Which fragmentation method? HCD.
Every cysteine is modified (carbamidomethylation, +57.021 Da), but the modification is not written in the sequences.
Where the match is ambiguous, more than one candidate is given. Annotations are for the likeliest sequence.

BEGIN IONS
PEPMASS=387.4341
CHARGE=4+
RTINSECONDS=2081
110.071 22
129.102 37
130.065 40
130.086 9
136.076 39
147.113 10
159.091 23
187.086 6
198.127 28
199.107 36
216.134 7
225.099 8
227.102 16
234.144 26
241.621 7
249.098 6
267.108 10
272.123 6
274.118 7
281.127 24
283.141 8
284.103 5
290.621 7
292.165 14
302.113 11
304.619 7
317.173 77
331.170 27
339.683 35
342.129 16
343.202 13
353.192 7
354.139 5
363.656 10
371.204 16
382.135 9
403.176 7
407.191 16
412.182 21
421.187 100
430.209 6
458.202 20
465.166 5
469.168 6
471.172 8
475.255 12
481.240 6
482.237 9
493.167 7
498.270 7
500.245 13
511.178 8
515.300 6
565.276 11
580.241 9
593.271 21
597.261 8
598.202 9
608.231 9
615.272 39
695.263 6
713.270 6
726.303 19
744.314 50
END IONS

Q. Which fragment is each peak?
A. 147.113 = y1, 234.144 = y2, 371.204 = y3, 500.245 = y4, 615.272 = y5, 744.314 = y6, 421.187 = y7^2, 281.127 = y7^3, 292.165 = b2, 407.191 = b3, 593.271 = b4, 129.102 = y1-18, 130.086 = y1-17, 216.134 = y2-18, 353.192 = y3-18, 482.237 = y4-18, 241.621 = y4-18^2, 597.261 = y5-18, 726.303 = y6-18, 363.656 = y6-18^2, 412.182 = y7-18^2, 565.276 = a4, 199.107 = int. PE-28, 225.099 = int. HS, 227.102 = int. PE, 249.098 = int. EH-18, 267.108 = int. EH, 274.118 = int. DW-28, 302.113 = int. DW, 342.129 = int. PED, 354.139 = int. EHS, 382.135 = int. DEH, 430.209 = int. KDW, 469.168 = int. DEHS, 471.172 = int. PEDE, 511.178 = int. EDEH, 608.231 = int. PEDEH, 695.263 = int. PEDEHS, 110.071 = imm H, 136.076 = imm Y, 159.091 = imm W

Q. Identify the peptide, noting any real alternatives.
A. YKDWLPEDEHSK
Reliability: 0.99

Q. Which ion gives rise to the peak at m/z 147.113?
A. m/z: 147.113 | Ion: y1 | Description: the last residue (K), charge 1+

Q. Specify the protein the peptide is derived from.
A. Rap guanine nucleotide exchange factor 5 (RAPGEF5, Q92565), residues 158 to 169.

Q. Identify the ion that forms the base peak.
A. At m/z 421.187 the ion is y7^2, which denotes the last 7 residues (PEDEHSK), charge 2+.